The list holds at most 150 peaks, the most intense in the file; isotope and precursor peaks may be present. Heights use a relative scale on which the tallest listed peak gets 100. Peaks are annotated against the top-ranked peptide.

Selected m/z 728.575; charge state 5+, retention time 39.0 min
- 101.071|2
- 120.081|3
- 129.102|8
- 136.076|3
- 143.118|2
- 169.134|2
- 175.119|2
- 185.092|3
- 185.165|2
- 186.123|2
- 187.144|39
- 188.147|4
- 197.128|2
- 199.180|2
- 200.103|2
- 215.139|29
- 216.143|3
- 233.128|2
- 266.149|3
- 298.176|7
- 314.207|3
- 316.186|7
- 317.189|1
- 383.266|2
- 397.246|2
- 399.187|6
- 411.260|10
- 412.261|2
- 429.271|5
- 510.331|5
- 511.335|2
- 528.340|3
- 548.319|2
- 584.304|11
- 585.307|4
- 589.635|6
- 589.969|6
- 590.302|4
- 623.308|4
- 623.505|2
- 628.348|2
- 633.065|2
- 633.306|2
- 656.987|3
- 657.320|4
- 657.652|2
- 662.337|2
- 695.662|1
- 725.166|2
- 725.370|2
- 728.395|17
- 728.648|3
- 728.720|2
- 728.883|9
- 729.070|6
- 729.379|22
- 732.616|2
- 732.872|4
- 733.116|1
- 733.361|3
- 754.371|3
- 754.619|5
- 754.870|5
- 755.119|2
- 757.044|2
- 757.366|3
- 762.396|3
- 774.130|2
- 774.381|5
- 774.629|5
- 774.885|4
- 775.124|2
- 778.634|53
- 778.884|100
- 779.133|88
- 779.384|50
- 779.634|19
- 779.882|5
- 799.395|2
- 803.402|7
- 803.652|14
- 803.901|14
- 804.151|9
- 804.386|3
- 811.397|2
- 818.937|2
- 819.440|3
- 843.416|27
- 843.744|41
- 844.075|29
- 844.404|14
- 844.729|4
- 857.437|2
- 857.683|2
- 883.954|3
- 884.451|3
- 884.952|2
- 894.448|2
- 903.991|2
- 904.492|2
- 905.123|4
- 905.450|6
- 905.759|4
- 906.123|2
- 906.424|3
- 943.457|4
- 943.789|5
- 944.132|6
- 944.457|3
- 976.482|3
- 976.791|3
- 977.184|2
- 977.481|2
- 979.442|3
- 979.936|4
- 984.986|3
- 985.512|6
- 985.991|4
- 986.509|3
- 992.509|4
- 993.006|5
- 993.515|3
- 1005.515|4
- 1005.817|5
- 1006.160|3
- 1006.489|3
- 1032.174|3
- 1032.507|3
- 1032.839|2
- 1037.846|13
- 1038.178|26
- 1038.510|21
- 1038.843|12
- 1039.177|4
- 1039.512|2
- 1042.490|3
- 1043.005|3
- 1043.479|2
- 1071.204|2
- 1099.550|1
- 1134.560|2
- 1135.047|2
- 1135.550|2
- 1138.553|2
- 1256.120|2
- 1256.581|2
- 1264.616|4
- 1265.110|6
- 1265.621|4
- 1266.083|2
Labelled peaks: 120.081 [imm F] | 136.076 [imm Y] | 175.119 [y1] | 187.144 [a2] | 188.147 [a2 M+1] | 197.128 [b2-H2O] | 215.139 [b2] | 216.143 [b2 M+1] | 266.149 [y4^2] | 298.176 [b3-H2O] | 314.207 [internal TLV] | 316.186 [b3] | 317.189 [b3 M+1] | 397.246 [internal LVPS] | 399.187 [internal PSVD] | 411.260 [b4-H2O] | 412.261 [b4-H2O M+1] | 429.271 [b4] | 510.331 [b5-H2O] | 511.335 [b5-H2O M+1] | 528.340 [b5] | 584.304 [internal PSVDGK] | 585.307 [internal PSVDGK M+1] | 589.635 [y14^3] | 589.969 [y14^3 M+1] | 590.302 [y14^3 M+2] | 656.987 [y16^3] | 657.320 [y16^3 M+1] | 657.652 [y16^3 M+2] | 725.166 [parent-NH3^5] | 725.370 [parent-NH3^5 M+1] | 843.416 [y21^3] | 843.744 [y21^3 M+1] | 844.075 [y21^3 M+2] | 844.404 [y21^3 M+3] | 883.954 [y14^2] | 884.451 [y14^2 M+1] | 884.952 [y14^2 M+2] | 905.123 [y23^3] | 905.450 [y23^3 M+1] | 943.457 [y24^3] | 943.789 [y24^3 M+1] | 976.482 [y25^3] | 984.986 [y16^2] | 1037.846 [y27^3] | 1038.178 [y27^3 M+1] | 1038.510 [y27^3 M+2] | 1038.843 [y27^3 M+3] | 1042.490 [y17^2] | 1134.560 [y19^2] | 1256.120 [y21-NH3^2] | 1264.616 [y21^2] | 1265.110 [y21^2 M+1] | 1265.621 [y21^2 M+2]
Interpretation: TLTLVPSVDGKPYALDSDGNCWRVYPFIERAR
Conf.: 90%
Lower-ranked matches: none close
PTMs: none | Elemental formula: C164H252N44O48S | Calculated mass: 3637.8351 Da | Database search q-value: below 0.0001 | Protein match: Aminoglycoside phosphotransferase domain-containing protein (Amuc_0030, B2UL88) | Residues: 88-119 | Taxon: Akkermansia muciniphila | Neutral mass: 3637.839 Da | Order taken from the database: T1-L2, P6-S7, G10-K11, P12-Y13, A14-L15, S17-D18, G19-I28, E29-A31

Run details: Species sampled: Akkermansia muciniphila ATCC BAA-835. The sample: strain: MucT (ATCC BAA-835); material: cells; medium: basal medium; treatment: vehicle control; time: 12 h. Proteins were subjected to digestion with trypsin. Spectra from Orbitrap Exploris 480, fragmentation method HCD.